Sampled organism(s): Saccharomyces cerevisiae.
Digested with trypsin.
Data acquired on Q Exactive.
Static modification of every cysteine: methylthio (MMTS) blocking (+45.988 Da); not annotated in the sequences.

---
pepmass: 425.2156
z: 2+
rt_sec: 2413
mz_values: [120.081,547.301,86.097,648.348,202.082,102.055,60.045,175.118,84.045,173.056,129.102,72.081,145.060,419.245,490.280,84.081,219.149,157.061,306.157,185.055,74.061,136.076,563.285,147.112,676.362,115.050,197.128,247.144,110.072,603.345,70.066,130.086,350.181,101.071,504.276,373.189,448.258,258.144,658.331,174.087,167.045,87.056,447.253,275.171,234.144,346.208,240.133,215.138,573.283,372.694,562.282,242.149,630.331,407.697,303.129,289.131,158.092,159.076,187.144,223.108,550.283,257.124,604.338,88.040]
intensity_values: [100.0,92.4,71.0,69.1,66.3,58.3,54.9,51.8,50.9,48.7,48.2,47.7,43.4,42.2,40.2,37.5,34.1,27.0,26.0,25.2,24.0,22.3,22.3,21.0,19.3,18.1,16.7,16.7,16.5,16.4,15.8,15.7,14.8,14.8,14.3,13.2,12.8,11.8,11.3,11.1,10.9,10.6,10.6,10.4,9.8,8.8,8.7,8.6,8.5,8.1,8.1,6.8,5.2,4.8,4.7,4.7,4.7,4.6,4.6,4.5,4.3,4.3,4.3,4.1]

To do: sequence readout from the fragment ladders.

The precursor at m/z 425.2156 with charge 2+ has a neutral mass of 848.417 Da.

y series, C-terminal residue first, counted from water plus a proton (19.018):
y1 175.118: +156.100 = R
y2 306.157: +131.039 = M
y3 419.245: +113.088 = L/I
y4 490.280: +71.035 = A
y5 547.301: +57.021 = G
y6 648.348: +101.047 = T
Taking the last y ion from MH+ leaves 201.08 = a gap, perhaps N + S

The b series goes from the N-terminus, and its starting value is a proton (1.007):
b2 202.082: +201.075 = a gap, perhaps N + S
b3 303.129: +101.047 = T

Putting the steps together: [gap 201.075]TGALMR. This is not a full sequence. Leu and Ile weigh the same, so both are written L.

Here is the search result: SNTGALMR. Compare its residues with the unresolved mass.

The gap of 201.075 is SN, calculated 201.075.
Whole peptide: calculated 848.417 Da, measured 848.417.

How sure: secure
Fragment annotation:
y5+	547.30
imm(L/I)	86.10
y6+	648.35
b2+	202.08
a1+	60.05
y1+	175.12
y3+	419.25
y4+	490.28
y2+	306.16
b2-NH3+	185.06
imm(T)	74.06
y7-NH3++	373.19
a2+	174.09
imm(N)	87.06
y7-H2O++	372.69
int(GAL)	242.15
b3+	303.13
y2-NH3+	289.13
y1-NH3+	158.09